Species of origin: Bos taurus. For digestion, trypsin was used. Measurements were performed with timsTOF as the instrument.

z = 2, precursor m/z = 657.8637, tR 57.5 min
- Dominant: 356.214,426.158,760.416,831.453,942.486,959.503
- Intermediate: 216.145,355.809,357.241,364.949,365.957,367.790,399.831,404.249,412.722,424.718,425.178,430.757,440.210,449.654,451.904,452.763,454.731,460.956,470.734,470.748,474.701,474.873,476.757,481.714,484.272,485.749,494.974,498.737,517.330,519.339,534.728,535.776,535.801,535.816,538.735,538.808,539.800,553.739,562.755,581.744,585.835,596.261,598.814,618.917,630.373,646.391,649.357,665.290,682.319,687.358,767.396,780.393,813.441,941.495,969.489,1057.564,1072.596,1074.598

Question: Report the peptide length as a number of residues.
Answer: The peptide is 12 residues long.

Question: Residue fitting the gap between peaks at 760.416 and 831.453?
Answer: The residue mass of alanine (A) is 71.037, which matches the gap of 71.037.

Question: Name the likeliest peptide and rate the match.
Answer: ELLQADQLGSLK [very strong, 99%]

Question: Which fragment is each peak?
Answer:
| m/z | ion |
|---|---|
| 356.21 | b3 |
| 404.25 | y4 |
| 484.27 | b4 |
| 517.33 | y5 |
| 649.36 | p-17(2+) |
| 760.42 | y7 |
| 780.39 | b7-18 |
| 813.44 | y8-18 |
| 831.45 | y8 |
| 941.50 | y9-18 |
| 942.49 | y9-17 |
| 959.50 | y9 |
| 1072.60 | y10 |